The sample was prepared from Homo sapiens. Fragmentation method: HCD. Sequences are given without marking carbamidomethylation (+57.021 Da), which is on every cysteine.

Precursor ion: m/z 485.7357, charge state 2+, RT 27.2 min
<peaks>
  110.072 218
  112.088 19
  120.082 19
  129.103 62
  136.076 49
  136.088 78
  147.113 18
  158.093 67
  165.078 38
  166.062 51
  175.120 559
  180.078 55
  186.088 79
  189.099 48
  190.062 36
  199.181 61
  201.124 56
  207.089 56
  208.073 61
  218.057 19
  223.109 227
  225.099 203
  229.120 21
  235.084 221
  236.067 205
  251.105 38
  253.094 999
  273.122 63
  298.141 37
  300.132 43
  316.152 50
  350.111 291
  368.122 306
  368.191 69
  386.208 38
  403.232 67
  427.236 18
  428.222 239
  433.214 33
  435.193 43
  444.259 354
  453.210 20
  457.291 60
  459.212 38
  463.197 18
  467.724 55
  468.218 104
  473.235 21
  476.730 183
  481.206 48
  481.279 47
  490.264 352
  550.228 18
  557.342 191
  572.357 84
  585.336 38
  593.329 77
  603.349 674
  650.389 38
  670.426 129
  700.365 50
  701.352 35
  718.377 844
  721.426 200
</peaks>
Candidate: DHDLSLDR [very strong, 99%]
Modifications: none
Molecular formula: C39H63N13O16
Monoisotopic mass: 969.4516 Da
Precursor error: +5.4 ppm
Share of listed intensity explained: 67%
Protein: DmX-like protein 2 (DMXL2, Q8TDJ6)
Location: 447-454
Neutral mass: 969.457 Da
Order taken from the database: L6-D7
Peak assignments:
<peaks>
  110.072 218 = H immonium
  112.088 19 = R-NH3 immonium
  120.082 19 = ?
  129.103 62 = ?
  136.076 49 = ?
  136.088 78 = ?
  147.113 18 = ?
  158.093 67 = y1-NH3
  165.078 38 = ?
  166.062 51 = ?
  175.120 559 = y1
  180.078 55 = ?
  186.088 79 = ?
  189.099 48 = ?
  190.062 36 = ?
  199.181 61 = ?
  201.124 56 = LS internal
  207.089 56 = ?
  208.073 61 = ?
  218.057 19 = ?
  223.109 227 = ?
  225.099 203 = a2
  229.120 21 = DL internal
  235.084 221 = b2-H2O
  236.067 205 = ?
  251.105 38 = ?
  253.094 999 = b2
  273.122 63 = y2-NH3
  298.141 37 = DLS-H2O internal
  300.132 43 = ?
  316.152 50 = DLS internal
  350.111 291 = b3-H2O
  368.122 306 = b3
  368.191 69 = ?
  386.208 38 = y3-NH3
  403.232 67 = y3
  427.236 18 = ?
  428.222 239 = y7 2+
  433.214 33 = ?
  435.193 43 = ?
  444.259 354 = ?
  453.210 20 = a4
  457.291 60 = ?
  459.212 38 = ?
  463.197 18 = b4-H2O
  467.724 55 = ?
  468.218 104 = ?
  473.235 21 = y4-NH3
  476.730 183 = prec-H2O 2+
  481.206 48 = b4
  481.279 47 = ?
  490.264 352 = y4
  550.228 18 = b5-H2O
  557.342 191 = ?
  572.357 84 = ?
  585.336 38 = y5-H2O
  593.329 77 = ?
  603.349 674 = y5
  650.389 38 = ?
  670.426 129 = ?
  700.365 50 = y6-H2O
  701.352 35 = y6-NH3
  718.377 844 = y6
  721.426 200 = ?
</peaks>